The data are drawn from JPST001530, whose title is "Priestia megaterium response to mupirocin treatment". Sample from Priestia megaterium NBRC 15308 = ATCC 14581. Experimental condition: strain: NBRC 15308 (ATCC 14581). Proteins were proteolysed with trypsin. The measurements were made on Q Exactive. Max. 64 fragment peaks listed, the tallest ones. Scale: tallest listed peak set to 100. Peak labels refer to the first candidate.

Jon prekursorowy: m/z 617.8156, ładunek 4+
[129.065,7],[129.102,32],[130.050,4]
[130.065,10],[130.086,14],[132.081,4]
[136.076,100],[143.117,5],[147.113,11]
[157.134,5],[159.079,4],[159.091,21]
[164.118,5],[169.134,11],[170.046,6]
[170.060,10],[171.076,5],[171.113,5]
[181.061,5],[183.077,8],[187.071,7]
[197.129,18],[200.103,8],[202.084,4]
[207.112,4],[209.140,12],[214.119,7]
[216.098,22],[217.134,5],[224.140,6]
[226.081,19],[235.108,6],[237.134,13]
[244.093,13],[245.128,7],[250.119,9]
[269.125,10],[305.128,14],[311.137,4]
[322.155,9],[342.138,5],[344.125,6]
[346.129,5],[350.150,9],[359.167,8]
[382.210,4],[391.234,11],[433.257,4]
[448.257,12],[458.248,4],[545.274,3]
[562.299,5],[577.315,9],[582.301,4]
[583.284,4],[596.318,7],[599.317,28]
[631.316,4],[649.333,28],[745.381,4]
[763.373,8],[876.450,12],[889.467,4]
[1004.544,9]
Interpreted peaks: 577.315: y5 | 763.373: y7 | 876.450: y8 | 1004.544: y9 | 237.134: b2 | 433.257: b4 | 217.134: b4++ | 596.318: b5 | 631.316: b17+++ | 245.128: y2-NH3 | 207.112: y4-NH3++ | 562.299: y10-H2O++ | 209.140: a2 | 136.076: Y immonium
Leading candidate: HVPVYVTEDMVGHKLGEFAPSR (prob. 90%)
Molecular formula: C111H170N30O32S
Calculated monoisotopic mass: 2467.2318 Da
Backbone bonds with an ion: 7 of 21
Organism: Priestia megaterium
Order not fixed by the main ion series: H1-V2, P3-V4, V6-H13, G16-E17, F18-R22